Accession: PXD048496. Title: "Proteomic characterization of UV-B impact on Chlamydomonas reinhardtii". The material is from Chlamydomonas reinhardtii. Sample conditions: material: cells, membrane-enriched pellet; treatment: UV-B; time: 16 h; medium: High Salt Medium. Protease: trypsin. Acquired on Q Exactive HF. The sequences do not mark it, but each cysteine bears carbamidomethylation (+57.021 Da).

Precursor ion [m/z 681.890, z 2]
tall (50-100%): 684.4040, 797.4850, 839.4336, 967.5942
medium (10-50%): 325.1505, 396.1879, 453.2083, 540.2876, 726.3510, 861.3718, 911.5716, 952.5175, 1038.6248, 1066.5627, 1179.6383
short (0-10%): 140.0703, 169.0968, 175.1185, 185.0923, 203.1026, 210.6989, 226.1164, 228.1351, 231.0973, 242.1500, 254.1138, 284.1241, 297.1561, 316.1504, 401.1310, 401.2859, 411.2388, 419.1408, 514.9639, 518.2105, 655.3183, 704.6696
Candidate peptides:
  (-17.03)-QAAAAGLLPADLLR [near certain, 99%]
Chemical formula: C61H103N17O18 | Share of listed intensity explained: 57% | Bond coverage: 8 of 13 | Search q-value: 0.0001 | Protein: SAP domain-containing protein (CHLRE_15g635650v5, A0A0M5MUP5) | Protein positions: 2584-2597 | Taxon: Chlamydomonas reinhardtii | Stretches of unproven order: Q1-A3, P9-D11
Peak labels: {"175.12": "y(1)", "401.29": "y(3)", "684.40": "y(6)", "797.49": "y(7)", "967.59": "y(9)", "1038.62": "y(10)", "254.11": "b(3)", "325.15": "b(4)", "396.19": "b(5)", "453.21": "b(6)", "226.12": "a(3)", "297.16": "a(4)", "169.10": "internal-PA", "242.15": "internal-AGL", "284.12": "internal-PAD"}